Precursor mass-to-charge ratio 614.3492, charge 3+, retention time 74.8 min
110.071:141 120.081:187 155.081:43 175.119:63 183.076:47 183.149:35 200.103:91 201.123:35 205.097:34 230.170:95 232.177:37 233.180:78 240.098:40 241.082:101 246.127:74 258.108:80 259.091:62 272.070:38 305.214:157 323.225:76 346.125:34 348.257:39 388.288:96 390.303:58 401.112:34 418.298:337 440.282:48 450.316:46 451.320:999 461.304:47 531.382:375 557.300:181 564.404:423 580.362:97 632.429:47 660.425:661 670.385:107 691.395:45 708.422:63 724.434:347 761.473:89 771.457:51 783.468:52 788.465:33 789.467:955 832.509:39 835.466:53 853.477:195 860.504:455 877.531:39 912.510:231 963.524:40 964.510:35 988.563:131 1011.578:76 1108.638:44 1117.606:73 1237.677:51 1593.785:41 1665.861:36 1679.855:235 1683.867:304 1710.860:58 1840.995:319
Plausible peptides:
1. [TMTpro]-LLEEAQEC[Carbamidomethyl]LK[TMTpro]	0.99
Modified residues: a TMTpro tag on the N-terminus, carbamidomethylation on C8 and a TMTpro tag on K10
Theoretical neutral mass: 1840.0261 Da
Precursor mass error: -0.2 ppm
Intensity explained: 64%
Bond coverage: 9 of 9
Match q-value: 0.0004
Source protein: Centromere/kinetochore protein zw10 homolog (Zw10, Q4V8C2)
Organism: Rattus norvegicus
Neutral mass: 1840.026 Da
Order not fixed by the main ion series: none
Interpreted peaks:
110.071 141 none
120.081 187 none
155.081 43 none
175.119 63 none
183.076 47 none
183.149 35 none
200.103 91 int AQ
201.123 35 none
205.097 34 none
230.170 95 none
232.177 37 none
233.180 78 none
240.098 40 int QE-H2O
241.082 101 int EE-H2O
246.127 74 none
258.108 80 int QE
259.091 62 int EE
272.070 38 none
305.214 157 whole tag
323.225 76 none
346.125 34 none
348.257 39 none
388.288 96 none
390.303 58 a1
401.112 34 none
418.298 337 b1
440.282 48 none
450.316 46 none
451.320 999 y1
461.304 47 none
531.382 375 b2
557.300 181 none
564.404 423 y2
580.362 97 none
632.429 47 a3
660.425 661 b3
670.385 107 none
691.395 45 none
708.422 63 none
724.434 347 y3
761.473 89 a4
771.457 51 b4-H2O
783.468 52 none
788.465 33 none
789.467 955 b4
832.509 39 a5
835.466 53 y4-H2O
853.477 195 y4
860.504 455 b5
877.531 39 none
912.510 231 none
963.524 40 y5-H2O
964.510 35 y5-NH3
988.563 131 b6
1011.578 76 none
1108.638 44 none
1117.606 73 b7
1237.677 51 none
1593.785 41 none
1665.861 36 none
1679.855 235 none
1683.867 304 none
1710.860 58 none
1840.995 319 none

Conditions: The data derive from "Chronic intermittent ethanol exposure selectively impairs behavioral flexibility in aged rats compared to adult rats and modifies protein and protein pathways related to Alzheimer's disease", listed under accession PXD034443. Derived from Rattus norvegicus. Experimental condition: material: hippocampus; time: aged (70 weeks old at start); tmt mix: ethanol gavage and water gavage rats; fraction: 23. Proteins were subjected to digestion with trypsin. The data come from Q Exactive HF.